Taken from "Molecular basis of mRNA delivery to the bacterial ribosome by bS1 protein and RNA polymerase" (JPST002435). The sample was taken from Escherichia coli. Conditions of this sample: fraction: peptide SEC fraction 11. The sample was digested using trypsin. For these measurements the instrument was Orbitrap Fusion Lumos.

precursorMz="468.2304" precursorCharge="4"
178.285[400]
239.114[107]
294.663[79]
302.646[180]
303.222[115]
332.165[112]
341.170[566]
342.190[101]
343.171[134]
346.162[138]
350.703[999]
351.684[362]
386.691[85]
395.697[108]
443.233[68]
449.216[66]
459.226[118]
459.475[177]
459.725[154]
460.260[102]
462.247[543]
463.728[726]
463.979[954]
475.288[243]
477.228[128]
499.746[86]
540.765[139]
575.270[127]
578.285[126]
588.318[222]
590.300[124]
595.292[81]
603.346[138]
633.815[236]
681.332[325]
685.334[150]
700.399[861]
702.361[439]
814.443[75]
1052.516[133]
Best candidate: HTVEHSVYVHPDHQGK
Chance of being right: 99%
Alternatives: none found
Modifications: none; Precursor mass error: +0.4 ppm; Matched intensity: 44%; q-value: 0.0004; Protein match: L-amino acid N-acyltransferase MnaT (mnaT, P76112); Location: 79-94
Ions assigned: {"681.332": "y6", "341.170": "y6^2+", "540.765": "y9^2+ +YVH", "590.300": "y10^2+ +V", "633.815": "y11^2+ +S", "578.285": "y15^3+", "239.114": "b2 +HT", "302.646": "b5^2+ +VEH", "346.162": "b6^2+ +S", "395.697": "b7^2+ +V", "477.228": "b8^2+ +Y", "1052.516": "b9 +V", "595.292": "b10^2+ +H", "575.270": "b15^3+", "332.165": "y6-H2O^2+", "449.216": "b4-H2O", "386.691": "b7-H2O^2+", "463.728": "p-H2O^4+", "463.979": "p-NH3^4+"}